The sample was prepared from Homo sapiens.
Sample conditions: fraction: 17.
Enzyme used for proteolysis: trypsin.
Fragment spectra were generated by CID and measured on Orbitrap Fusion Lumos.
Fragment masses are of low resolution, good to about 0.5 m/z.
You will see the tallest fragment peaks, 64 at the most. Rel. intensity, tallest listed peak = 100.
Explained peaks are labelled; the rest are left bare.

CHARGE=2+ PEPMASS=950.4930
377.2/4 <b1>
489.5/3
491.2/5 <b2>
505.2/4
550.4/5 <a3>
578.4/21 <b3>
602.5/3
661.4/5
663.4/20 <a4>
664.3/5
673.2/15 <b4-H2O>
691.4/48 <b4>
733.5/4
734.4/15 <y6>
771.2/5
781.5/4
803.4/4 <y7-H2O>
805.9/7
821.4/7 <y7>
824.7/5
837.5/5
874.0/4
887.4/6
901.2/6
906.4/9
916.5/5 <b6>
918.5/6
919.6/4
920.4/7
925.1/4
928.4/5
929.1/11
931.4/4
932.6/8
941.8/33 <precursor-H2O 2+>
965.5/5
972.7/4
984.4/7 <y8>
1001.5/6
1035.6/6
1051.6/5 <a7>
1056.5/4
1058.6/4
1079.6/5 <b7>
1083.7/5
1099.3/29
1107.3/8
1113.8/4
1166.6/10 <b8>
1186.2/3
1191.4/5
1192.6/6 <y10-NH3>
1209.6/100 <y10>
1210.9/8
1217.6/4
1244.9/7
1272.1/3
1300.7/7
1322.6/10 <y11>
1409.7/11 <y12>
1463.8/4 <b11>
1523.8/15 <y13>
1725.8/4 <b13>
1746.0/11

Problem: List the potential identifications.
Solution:
1. [TMT6plex]-FNSLPQYSPVTFDR, probability 0.99